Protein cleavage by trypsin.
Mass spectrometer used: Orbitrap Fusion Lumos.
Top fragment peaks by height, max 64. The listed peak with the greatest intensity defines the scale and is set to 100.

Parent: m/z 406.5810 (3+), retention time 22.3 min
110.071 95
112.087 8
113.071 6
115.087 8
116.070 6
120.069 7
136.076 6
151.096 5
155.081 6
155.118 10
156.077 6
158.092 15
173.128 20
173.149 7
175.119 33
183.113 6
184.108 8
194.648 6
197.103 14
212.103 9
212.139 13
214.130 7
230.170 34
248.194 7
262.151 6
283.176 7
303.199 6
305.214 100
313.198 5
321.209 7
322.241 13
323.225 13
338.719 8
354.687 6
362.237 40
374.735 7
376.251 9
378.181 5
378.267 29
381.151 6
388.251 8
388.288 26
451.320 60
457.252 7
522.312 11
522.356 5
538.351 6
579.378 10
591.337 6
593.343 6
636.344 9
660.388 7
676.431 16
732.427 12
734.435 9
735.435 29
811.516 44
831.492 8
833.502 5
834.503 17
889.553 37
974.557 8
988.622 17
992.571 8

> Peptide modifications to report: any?
Yes. To be listed: a TMTpro tag on K10.

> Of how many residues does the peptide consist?
Residue count: 10.

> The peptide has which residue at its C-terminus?
Lysine, i.e. K.

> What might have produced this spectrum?
AGTVGRPGAK[TMTpro] (secure)

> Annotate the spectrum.
451.32 is y1 | 522.36 is y2 | 579.38 is y3 | 676.43 is y4 | 338.72 is y4 2+ | 889.55 is y6 | 988.62 is y7 | 212.10 is b3-H2O | 112.09 is immonium R-NH3 | 305.21 is whole tag

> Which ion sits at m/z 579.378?
Ion y3 is the peak at m/z 579.378: the last 3 residues (GAK), charge 1+.

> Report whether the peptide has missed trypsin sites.
There are none.

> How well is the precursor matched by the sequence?
The mass error is -0.1 ppm, as the calculated m/z is 406.5810.

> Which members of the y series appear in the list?
y1, y2, y3, y4, y6 and y7.